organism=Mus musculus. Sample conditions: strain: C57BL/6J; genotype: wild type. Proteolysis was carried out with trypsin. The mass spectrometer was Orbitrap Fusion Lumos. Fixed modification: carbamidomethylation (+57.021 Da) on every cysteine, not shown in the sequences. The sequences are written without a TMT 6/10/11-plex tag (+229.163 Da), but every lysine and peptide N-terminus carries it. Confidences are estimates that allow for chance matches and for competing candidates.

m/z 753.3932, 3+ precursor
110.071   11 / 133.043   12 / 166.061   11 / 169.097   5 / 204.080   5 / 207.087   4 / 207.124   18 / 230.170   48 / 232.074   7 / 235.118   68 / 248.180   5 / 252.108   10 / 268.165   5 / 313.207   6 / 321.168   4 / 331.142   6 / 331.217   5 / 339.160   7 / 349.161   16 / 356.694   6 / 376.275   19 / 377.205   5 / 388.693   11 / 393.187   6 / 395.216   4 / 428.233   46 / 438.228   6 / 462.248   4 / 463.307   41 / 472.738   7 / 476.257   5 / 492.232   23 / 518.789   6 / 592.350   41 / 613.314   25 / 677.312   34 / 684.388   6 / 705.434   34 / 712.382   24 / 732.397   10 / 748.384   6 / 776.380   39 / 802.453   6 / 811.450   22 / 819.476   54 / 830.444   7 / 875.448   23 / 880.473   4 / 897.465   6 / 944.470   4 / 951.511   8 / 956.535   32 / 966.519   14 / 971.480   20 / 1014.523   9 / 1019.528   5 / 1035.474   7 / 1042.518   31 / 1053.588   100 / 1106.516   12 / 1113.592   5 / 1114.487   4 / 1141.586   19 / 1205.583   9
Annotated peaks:
- immonium H, 110.071
- immonium C(cam), 133.043
- int CA-CO, 204.080
- int PH-CO, 207.124
- intact tag, 230.170
- int CA, 232.074
- int PH, 235.118
- int HN, 252.108
- int AVP, 268.165
- int VCA, 331.142
- int PHN, 349.161
- y1, 376.275
- b1, 377.205
- b2-CH4SO, 428.233
- int PHNL, 462.248
- y2, 463.307
- b2, 492.232
- y7-NH3++, 518.789
- y3, 592.350
- b4-CH4SO, 613.314
- b4, 677.312
- y4, 705.434
- b5-CH4SO, 712.382
- a5, 748.384
- b5, 776.380
- y5-NH3, 802.453
- b6-CH4SO, 811.450
- y5, 819.476
- b6, 875.448
- y6, 956.535
- b7-CH4SO, 971.480
- b7, 1035.474
- b8-CH4SO, 1042.518
- y7, 1053.588
- b8, 1106.516
- b9-CH4SO, 1141.586
- b9, 1205.583
Possible peptides: {"M[Oxidation]N[Deamidated]GQVVCAVPHNLESK": 0.99}
PTMs: oxidation on M1 and deamidation on N2
Calculated monoisotopic mass: 2257.1601 Da
Error: -1.0 ppm
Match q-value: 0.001
Source protein: Cold shock domain-containing protein E1 (Csde1, Q91W50)
Protein positions: 100-115
Protein's organism: Mus musculus
Precursor neutral mass: 2257.158 Da
Order not fixed by the main ion series: G3-Q4